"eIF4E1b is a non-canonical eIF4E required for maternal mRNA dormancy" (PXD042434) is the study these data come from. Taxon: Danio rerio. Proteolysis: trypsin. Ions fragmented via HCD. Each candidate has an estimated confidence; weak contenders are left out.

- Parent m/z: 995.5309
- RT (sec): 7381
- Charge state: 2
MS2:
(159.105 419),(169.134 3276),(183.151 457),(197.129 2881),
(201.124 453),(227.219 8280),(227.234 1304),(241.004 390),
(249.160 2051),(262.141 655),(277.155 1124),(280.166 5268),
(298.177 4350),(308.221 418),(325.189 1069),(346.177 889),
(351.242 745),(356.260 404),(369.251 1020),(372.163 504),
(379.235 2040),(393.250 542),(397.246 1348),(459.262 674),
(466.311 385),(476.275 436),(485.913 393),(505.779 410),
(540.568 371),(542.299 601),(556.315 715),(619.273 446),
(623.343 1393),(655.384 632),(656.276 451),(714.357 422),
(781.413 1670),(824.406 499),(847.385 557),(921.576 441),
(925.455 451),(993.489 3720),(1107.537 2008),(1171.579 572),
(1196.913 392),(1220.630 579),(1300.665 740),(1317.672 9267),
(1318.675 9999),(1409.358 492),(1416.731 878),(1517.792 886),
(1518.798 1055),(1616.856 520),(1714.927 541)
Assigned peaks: y2 +DK = 262.141 | y4 +TI = 476.275 | y5 +F = 623.343 | y7 +GT = 781.413 | y9 +PD = 993.489 | y10 +N = 1107.537 | y11 +I = 1220.630 | y12 +P = 1317.672 | y13 +V = 1416.731 | y14 +T = 1517.792 | y15 +V = 1616.856 | b2 +YL = 277.155 | y12-NH3 = 1300.665 | b5-H2O = 556.315 | b6-H2O = 655.384 | a2 = 249.160 | PVT-H2O internal = 280.166 | PVT internal = 298.177 | PIN internal = 325.189 | PVTV internal = 397.246 | PDGTFT internal = 619.273 | y12 13C = 1318.675 | y14 13C = 1518.798
Call: YLPVTVPINPDGTFTIDK
Confidence: very high, 99%
Protein: Vitellogenin 4 precursor (vtg4, A0A8M1NAN4)
Position in protein: 1328-1345
Species: Danio rerio
Measured neutral mass: 1989.047 Da